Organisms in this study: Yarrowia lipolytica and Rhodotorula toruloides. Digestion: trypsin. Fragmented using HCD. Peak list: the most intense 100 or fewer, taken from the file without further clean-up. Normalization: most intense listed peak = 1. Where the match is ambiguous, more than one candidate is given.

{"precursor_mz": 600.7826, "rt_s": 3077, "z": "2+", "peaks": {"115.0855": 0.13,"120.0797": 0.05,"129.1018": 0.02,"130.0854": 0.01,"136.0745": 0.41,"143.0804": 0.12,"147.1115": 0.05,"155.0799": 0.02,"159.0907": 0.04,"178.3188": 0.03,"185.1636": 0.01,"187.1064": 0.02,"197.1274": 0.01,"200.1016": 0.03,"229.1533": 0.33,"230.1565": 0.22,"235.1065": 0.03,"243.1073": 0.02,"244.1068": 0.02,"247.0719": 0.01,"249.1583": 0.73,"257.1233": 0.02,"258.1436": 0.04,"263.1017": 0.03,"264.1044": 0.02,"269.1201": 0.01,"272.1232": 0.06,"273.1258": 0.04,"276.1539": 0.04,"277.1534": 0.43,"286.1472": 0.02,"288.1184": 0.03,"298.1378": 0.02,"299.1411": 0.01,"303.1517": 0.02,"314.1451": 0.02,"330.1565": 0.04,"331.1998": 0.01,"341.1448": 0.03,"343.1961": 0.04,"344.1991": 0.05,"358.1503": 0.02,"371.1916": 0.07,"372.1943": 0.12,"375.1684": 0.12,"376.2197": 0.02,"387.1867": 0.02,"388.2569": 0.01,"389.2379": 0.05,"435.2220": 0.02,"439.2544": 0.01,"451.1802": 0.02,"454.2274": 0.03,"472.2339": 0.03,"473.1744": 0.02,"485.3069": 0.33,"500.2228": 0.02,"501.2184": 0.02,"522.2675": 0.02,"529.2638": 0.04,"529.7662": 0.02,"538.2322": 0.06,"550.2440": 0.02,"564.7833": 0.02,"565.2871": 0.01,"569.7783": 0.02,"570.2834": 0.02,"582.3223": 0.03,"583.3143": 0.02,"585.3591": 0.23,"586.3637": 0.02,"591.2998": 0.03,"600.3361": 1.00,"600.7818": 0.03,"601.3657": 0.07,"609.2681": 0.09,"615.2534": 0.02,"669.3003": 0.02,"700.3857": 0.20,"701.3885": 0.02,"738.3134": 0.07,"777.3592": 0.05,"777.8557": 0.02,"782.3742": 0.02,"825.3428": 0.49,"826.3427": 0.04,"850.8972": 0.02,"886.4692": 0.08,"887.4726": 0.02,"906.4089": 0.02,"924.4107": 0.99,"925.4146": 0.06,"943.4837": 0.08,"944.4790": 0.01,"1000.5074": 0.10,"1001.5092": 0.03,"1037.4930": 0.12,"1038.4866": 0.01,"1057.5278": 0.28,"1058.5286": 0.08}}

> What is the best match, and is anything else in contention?
YLVSEAYC[Nethylmaleimide]K
How sure: 99%

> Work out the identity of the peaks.
y1 147.11, y2 375.17, y3 538.23, y4 609.27, y5 738.31, y6 825.34, y7 924.41, y8 1037.49, b2 277.15, b3 376.22, y1-H2O 129.10, y1-NH3 130.09, a2 249.16, precursor++ 600.78, int(VS) 187.11, int(AY) 235.11, int(SEA) 288.12, int(VSEA) 387.19, int(SEAY) 451.18, Imm-Y 136.07, y6 13C 826.34, y7 13C 925.41